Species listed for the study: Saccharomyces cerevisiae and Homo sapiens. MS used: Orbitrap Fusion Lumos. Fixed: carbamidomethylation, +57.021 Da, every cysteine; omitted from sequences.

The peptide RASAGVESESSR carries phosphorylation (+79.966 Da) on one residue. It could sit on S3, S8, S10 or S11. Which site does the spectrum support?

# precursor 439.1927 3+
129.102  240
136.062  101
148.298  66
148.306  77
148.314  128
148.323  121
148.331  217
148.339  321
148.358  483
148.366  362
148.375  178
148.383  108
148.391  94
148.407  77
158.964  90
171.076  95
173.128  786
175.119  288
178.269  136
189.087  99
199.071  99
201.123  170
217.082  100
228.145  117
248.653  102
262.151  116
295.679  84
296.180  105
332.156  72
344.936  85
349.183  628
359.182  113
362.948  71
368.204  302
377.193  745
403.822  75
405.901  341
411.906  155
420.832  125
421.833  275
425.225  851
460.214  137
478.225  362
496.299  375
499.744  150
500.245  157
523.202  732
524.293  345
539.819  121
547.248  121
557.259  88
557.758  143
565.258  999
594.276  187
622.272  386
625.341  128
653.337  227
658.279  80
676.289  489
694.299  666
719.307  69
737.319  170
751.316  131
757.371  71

The site of modification is S3; the peptide is RAS[Phospho]AGVESESSR. S3, not S8, is consistent with b_5 at 523.202, y_5 at 565.258 and y_6 at 694.299. b_5 at 523.202, y_5 at 565.258 and y_6 at 694.299 will fit S3 but will not fit S10. With the modification on S3 there is a fit to b_5 at 523.202, y_5 at 565.258 and y_6 at 694.299; with it on S11 there is not.

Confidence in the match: 99%
Fragment matches: 175.119 is y_1, 262.151 is y_2, 349.183 is y_3, 478.225 is y_4, 565.258 is y_5, 694.299 is y_6, 228.145 is b_2, 523.202 is b_5, 622.272 is b_6, 751.316 is b_7, 332.156 is y_3-NH3, 460.214 is y_4-H2O, 547.248 is y_5-H2O, 676.289 is y_6-H2O, 368.204 is b_4-H3PO4, 425.225 is b_5-H3PO4, 524.293 is b_6-H3PO4, 653.337 is b_7-H3PO4, 594.276 is a_6, 658.279 is precursor++, 189.087 is ES-CO internal, 199.071 is ES-H2O internal, 217.082 is ES internal